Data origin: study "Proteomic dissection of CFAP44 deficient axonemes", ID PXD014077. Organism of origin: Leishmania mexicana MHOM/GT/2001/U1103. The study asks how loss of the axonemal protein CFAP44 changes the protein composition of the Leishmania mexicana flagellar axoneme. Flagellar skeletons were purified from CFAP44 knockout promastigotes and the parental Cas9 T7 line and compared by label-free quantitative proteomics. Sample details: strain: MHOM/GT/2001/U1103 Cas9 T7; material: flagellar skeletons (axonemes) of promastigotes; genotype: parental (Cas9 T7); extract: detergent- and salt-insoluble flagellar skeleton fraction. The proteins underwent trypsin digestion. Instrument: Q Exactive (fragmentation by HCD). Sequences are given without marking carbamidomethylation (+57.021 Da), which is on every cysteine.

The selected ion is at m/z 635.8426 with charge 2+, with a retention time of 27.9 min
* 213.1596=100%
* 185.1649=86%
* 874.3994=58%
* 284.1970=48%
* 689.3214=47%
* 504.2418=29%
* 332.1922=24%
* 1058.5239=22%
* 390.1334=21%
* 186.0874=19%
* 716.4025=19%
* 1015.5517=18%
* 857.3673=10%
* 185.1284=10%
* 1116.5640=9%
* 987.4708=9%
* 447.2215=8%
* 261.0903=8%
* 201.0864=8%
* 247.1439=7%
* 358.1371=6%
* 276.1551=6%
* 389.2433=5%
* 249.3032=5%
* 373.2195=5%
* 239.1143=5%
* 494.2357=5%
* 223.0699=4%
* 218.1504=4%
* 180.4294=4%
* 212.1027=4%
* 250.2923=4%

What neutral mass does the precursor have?
Mass (neutral) 1269.671 Da, computed as (m/z − 1.00728) × 2.

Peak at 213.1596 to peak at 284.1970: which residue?
Peak-to-peak difference 71.0374; matches alanine (A), residue mass 71.0371.

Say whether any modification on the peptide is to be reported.
No.

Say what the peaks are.
y2 +AK (218.15), y3 +N (332.19), y4 +D (447.22), y5 +G (504.24), y7 +GQ (689.32), y9 +GQ (874.40), y11 +AL (1058.52), b2 +VL (213.16), b3 +A (284.20), y9-17 (857.37), a2 (185.16), internal-LA (185.13), internal-GQ (186.09), internal-GQGD (358.14)

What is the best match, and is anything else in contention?
- VLALGQGQGDNAK, high, 99%

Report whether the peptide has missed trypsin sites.
None were missed.

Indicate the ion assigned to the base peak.
m/z 213.1596 is due to b2, that is, the first 2 residues (VL), charge 1+.

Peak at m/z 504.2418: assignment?
m/z 504.2418 is identified as y5, representing the last 5 residues (GDNAK), charge 1+.

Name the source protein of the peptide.
Dynein heavy chain (LMXM_23_1310, E9AWF1), residues 4178 to 4190.